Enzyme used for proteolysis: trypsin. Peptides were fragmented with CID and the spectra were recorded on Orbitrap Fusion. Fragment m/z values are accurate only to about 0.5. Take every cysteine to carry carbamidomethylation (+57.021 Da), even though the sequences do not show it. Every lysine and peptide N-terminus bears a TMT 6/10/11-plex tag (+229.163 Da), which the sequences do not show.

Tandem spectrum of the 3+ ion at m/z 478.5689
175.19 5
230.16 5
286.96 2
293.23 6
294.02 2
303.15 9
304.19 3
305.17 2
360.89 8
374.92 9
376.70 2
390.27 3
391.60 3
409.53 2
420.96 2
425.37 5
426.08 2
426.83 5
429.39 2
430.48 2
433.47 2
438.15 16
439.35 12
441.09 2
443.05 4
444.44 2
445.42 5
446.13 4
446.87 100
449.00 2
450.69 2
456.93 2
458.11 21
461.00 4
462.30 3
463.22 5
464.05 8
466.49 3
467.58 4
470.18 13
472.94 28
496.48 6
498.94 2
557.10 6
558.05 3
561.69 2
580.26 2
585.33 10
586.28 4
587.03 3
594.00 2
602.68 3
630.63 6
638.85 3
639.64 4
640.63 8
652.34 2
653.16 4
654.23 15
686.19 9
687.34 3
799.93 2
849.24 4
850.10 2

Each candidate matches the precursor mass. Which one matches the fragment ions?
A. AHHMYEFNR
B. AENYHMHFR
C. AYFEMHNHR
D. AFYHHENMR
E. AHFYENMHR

(E)

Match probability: 0.99
Peak assignments: 374.92 -> b4^2, 438.15 -> b2, 443.05 -> y3, 585.33 -> b3, 586.28 -> b3 iso1, 686.19 -> y5, 687.34 -> y5 iso1, 849.24 -> y6, 850.10 -> y6 iso1